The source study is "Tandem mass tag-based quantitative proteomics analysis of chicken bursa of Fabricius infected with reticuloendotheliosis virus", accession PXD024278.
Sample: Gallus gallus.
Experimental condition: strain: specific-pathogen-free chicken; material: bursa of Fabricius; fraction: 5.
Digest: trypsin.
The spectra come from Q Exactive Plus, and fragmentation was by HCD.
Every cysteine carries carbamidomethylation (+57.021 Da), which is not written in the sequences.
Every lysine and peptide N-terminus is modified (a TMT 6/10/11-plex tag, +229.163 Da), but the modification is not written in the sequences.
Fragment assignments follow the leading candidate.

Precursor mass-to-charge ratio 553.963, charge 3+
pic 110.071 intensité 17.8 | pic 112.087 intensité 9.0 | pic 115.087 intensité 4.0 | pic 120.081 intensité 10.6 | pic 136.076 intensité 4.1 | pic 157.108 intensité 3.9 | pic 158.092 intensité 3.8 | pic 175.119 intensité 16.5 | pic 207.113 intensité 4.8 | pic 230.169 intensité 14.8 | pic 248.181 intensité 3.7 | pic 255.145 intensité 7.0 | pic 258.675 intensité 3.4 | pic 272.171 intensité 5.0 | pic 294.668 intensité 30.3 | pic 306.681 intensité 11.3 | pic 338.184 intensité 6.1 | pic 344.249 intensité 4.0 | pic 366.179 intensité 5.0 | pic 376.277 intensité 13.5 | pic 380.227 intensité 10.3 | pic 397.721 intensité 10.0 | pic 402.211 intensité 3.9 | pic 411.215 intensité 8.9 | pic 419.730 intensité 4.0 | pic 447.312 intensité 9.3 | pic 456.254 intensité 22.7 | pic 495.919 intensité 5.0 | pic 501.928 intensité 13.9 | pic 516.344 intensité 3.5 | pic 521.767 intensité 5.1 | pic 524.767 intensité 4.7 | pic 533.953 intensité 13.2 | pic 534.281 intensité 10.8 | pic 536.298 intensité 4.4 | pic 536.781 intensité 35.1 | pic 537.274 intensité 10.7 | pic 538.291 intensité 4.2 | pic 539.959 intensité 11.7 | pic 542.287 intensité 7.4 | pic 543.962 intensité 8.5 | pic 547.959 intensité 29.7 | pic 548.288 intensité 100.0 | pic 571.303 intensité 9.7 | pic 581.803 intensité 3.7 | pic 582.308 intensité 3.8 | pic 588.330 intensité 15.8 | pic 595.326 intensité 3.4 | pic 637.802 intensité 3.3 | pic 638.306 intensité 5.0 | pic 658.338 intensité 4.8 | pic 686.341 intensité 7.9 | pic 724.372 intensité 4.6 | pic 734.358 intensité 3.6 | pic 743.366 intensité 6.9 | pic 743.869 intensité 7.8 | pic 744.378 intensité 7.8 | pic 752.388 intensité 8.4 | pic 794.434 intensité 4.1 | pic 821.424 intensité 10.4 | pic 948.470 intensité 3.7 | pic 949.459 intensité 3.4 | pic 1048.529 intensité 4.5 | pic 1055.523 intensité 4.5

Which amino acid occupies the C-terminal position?
Arginine, i.e. R.

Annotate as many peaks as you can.
112.087 = imm R-NH3, 120.081 = imm F, 157.108 = y1-H2O, 158.092 = y1-NH3, 175.119 = y1, 230.169 = whole tag, 255.145 = y2-NH3, 272.171 = y2, 294.668 = b3++, 306.681 = y5++, 338.184 = b4++, 411.215 = y7-NH3++, 419.730 = y7++, 456.254 = y4, 524.767 = b7++, 536.781 = y9++, 547.959 = prec-H2O+++, 548.288 = prec-NH3+++, 571.303 = b3-NH3, 588.330 = b3, 595.326 = y5-NH3, 637.802 = y11++, 638.306 = y11++ 13C, 658.338 = b4-NH3, 686.341 = b10-NH3++, 724.372 = y6-NH3, 821.424 = y7-NH3, 1048.529 = b7, 1055.523 = y9-NH3

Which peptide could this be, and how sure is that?
RSDSFPERPSPR
Confidence: confident, 99%
Close rivals: none close

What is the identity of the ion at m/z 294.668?
m/z 294.668 is b3++: the first 3 residues (RSD), charge 2+.

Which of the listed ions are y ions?
y1, y2, y4, y5, y7, y9 and y11.